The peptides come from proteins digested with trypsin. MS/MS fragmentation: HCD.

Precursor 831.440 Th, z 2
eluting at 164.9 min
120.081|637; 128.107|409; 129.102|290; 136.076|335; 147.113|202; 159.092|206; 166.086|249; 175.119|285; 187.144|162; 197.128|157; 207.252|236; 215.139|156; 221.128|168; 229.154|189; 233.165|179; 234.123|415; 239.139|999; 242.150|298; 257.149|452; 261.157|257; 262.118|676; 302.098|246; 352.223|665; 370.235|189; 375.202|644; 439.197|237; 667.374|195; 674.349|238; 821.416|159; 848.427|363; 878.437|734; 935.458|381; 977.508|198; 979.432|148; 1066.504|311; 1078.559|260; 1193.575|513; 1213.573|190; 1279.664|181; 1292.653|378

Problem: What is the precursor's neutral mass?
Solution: The calculation (m/z − 1.00728) × 2 returns 1660.865 Da.

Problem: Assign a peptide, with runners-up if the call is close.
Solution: [+42.0106]-LTIVDTVGFGDQINK, probability 99%

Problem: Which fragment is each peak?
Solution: 147.11 [y1]; 261.16 [y2]; 674.35 [y6]; 821.42 [y7]; 878.44 [y8]; 977.51 [y9]; 1078.56 [y10]; 1193.58 [y11]; 1292.65 [y12]; 257.15 [b2]; 370.24 [b3]; 129.10 [y1-H2O]; 239.14 [b2-H2O]; 352.22 [b3-H2O]; 667.37 [b6-H2O]; 128.11 [a1]; 229.15 [a2]; 187.14 [TI-CO internal]; 197.13 [TI-H2O internal]; 215.14 [TI internal]; 242.15 [QI internal]; 262.12 [GFG internal]; 120.08 [imm. F]

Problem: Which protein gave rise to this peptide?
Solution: Septin-11 (SEPTIN11, Q9NVA2), residues 96 to 110.